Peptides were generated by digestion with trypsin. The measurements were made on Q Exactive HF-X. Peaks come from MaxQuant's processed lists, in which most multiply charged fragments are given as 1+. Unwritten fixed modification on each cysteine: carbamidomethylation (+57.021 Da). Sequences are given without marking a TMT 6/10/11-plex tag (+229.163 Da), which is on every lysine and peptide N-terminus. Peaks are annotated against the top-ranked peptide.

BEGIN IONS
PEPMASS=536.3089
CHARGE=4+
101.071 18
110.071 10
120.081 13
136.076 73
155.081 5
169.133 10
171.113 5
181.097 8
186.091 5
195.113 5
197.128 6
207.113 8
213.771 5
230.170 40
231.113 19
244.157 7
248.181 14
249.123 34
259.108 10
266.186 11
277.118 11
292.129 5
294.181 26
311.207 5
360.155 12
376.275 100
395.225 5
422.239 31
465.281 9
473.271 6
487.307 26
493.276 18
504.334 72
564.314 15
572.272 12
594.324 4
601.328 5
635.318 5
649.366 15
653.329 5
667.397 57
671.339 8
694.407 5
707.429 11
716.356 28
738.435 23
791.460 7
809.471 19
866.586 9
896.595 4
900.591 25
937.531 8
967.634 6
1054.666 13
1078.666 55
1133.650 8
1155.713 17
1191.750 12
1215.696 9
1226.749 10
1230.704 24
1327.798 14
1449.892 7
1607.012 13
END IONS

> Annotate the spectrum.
[(376.275, "y1 +K"), (896.595, "y3 +YK"), (967.634, "y4 +A"), (1054.666, "y5 +S"), (1155.713, "y6 +T"), (1226.749, "y7 +A"), (1327.798, "y8 +T"), (473.271, "b2 +GW"), (601.328, "b3 +Q"), (716.356, "b4 +D"), (101.071, "Q immonium"), (136.076, "Y immonium"), (230.170, "cleaved tag")]

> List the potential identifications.
GWQDVTATSAYKK (very strong)

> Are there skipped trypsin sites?
1 missed: after K12.

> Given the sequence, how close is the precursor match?
The calculated m/z comes out at 536.3095, for an error of -1.1 ppm.

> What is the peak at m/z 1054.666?
The peak at m/z 1054.666 comes from y5, that is, the last 5 residues (SAYKK), charge 1+.

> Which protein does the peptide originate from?
Tumor protein D52 (TPD52, P55327), residues 126 to 138.